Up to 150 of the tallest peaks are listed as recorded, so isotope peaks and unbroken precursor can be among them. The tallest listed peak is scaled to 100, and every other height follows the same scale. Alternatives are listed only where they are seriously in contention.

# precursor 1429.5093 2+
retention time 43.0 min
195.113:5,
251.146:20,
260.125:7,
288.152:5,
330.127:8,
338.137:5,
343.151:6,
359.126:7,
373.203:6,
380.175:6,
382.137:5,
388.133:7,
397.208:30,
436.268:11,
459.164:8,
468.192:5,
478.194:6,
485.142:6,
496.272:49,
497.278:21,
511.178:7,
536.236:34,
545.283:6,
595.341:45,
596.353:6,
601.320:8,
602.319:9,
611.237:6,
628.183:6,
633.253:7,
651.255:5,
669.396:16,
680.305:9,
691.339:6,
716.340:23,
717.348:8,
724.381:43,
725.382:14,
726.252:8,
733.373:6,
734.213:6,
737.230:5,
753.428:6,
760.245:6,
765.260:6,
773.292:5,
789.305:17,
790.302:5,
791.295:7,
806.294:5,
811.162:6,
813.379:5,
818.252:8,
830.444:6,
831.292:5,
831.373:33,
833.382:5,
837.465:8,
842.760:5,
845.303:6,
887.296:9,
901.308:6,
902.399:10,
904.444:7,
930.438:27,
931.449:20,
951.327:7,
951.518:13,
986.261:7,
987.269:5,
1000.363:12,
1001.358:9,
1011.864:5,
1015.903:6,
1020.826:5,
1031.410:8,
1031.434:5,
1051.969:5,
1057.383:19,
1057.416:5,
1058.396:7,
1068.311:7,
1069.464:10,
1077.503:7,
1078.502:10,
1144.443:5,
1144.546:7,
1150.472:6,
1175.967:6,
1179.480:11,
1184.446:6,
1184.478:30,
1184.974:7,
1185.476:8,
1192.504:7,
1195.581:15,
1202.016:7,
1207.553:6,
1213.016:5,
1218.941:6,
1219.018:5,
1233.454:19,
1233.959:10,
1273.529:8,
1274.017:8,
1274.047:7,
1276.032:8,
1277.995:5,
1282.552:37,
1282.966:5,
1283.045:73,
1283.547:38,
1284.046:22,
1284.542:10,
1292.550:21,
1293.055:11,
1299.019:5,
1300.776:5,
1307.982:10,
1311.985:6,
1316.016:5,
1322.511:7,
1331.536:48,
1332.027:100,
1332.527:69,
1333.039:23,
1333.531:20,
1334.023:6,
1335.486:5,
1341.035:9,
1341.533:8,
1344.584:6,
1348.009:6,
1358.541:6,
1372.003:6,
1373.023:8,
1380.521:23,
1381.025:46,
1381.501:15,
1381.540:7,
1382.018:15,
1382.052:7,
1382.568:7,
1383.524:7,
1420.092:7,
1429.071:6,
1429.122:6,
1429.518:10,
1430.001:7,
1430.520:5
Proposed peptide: HIVNHDDVFEES(ph)EELS(ph)S(ph)DEEMK, 90%
Monoisotopic mass: 2857.0116 Da | Explained intensity: 18% | Bonds covered: 9 of 21 | Taxon: Homo sapiens | Neutral mass: 2857.004 Da
Interpreted peaks: 251.146 is b2, 536.236 is y4, 601.320 is b5, 633.253 is y5-H2O, 651.255 is y5, 716.340 is b6, 717.348 is b6 isotope, 813.379 is b7-H2O, 818.252 is y6, 831.373 is b7, 887.296 is y7-H3PO4, 930.438 is b8, 931.449 is b8 isotope, 1000.363 is y8-H3PO4, 1001.358 is y8-H3PO4 isotope, 1011.864 is b16-H2O++, 1077.503 is b9, 1078.502 is b9 isotope, 1311.985 is y21-H3PO4++, 1380.521 is p-H3PO4++, 1381.025 is p-H3PO4++ isotope

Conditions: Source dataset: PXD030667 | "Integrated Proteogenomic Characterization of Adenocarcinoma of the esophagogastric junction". The material is from Homo sapiens. Digestion was done with trypsin. Which instrument? autoflex.